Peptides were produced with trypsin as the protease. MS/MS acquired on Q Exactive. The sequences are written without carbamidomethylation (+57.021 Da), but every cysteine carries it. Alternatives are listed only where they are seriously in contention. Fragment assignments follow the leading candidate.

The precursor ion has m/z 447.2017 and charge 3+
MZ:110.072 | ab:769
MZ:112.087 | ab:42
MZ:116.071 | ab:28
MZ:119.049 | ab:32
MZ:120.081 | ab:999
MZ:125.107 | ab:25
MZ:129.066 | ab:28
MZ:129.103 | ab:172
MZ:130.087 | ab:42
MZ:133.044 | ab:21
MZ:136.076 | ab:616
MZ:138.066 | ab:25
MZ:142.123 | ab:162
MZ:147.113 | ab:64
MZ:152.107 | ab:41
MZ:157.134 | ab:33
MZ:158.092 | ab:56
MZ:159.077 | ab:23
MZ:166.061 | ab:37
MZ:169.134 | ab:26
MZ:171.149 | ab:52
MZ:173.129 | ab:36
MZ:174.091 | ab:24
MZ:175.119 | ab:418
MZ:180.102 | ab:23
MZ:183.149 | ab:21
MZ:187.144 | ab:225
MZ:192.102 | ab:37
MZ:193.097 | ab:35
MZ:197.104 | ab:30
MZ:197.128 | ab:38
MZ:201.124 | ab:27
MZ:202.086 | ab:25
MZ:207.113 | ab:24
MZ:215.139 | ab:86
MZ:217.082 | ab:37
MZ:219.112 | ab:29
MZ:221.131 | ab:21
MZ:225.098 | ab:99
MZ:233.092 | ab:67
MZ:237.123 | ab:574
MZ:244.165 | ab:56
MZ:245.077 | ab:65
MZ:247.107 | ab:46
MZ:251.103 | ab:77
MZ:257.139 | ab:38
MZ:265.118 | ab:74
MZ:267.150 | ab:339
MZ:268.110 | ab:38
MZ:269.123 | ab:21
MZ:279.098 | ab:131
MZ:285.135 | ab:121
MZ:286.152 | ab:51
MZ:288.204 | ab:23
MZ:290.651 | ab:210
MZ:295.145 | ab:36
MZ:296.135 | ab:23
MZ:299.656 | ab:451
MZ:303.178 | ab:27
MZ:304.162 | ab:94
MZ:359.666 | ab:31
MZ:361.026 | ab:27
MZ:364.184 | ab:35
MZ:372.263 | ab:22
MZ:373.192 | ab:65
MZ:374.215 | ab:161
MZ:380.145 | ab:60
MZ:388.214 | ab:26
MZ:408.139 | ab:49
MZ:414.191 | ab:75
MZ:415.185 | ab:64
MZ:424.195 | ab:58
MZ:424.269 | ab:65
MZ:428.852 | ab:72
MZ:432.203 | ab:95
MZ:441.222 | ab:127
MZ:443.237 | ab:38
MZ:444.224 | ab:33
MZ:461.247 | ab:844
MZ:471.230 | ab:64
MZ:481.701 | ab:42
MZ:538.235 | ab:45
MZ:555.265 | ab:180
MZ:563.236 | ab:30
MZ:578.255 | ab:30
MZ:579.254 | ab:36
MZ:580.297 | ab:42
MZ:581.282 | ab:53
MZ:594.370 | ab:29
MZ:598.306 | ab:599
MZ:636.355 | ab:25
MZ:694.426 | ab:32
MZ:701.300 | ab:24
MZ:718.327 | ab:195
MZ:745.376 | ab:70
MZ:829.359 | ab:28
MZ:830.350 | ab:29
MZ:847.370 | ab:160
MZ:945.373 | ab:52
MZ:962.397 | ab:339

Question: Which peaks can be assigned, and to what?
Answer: 175.119 is y1; 304.162 is y2; 441.222 is y3; 555.265 is y4; 718.327 is y5; 359.666 is y5 2+; 847.370 is y6; 962.397 is y7; 481.701 is y7 2+; 563.236 is y8 2+; 215.139 is b2; 158.092 is y1-NH3; 286.152 is y2-H2O; 538.235 is y4-NH3; 701.300 is y5-NH3; 829.359 is y6-H2O; 830.350 is y6-NH3; 415.185 is y6-H2O 2+; 945.373 is y7-NH3; 197.128 is b2-H2O; 187.144 is a2; 380.145 is internal-TYD; 408.139 is internal-YDE; 110.072 is imm. H; 112.087 is imm. R-NH3; 136.076 is imm. Y

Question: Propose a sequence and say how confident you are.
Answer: ITYDEYNHER
Conf.: almost certain

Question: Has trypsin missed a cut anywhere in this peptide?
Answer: Count: 0.

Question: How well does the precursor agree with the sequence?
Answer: The expected m/z is 447.2020, making the error -0.6 ppm.